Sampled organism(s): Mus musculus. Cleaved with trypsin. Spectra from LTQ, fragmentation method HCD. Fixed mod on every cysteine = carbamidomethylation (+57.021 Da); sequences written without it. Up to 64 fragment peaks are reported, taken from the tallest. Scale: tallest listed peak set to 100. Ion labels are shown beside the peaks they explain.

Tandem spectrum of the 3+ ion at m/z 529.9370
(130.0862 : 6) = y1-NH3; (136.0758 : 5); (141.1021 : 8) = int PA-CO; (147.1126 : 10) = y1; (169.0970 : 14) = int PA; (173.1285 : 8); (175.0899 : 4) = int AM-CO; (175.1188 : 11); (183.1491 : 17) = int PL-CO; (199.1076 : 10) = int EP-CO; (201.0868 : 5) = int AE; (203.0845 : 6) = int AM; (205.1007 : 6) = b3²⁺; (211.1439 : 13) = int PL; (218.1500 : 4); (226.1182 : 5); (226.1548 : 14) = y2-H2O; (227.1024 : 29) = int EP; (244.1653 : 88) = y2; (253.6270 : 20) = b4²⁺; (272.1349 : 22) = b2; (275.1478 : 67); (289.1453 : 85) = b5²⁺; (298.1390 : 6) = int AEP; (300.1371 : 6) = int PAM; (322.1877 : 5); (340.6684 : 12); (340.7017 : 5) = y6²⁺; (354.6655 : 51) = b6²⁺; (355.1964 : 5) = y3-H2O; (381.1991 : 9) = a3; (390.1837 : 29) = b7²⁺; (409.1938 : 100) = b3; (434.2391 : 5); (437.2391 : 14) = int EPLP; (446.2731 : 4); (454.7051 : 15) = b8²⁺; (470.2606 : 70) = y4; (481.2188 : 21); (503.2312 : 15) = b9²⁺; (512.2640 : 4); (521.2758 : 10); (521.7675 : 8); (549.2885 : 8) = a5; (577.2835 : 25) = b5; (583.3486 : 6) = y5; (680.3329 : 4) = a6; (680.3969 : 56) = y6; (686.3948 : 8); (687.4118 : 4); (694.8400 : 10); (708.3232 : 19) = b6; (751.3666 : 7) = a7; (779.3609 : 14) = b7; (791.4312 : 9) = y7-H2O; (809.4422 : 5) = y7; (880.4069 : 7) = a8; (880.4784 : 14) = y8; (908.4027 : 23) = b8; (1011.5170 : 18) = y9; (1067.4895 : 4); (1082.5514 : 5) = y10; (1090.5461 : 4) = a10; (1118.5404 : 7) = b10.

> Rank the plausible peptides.
1. RDHPAMAEPLPEPK (confidence 99%)

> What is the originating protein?
Ras/Rap GTPase-activating protein SynGAP (Syngap1, F6SEU4), residues 1272 to 1285.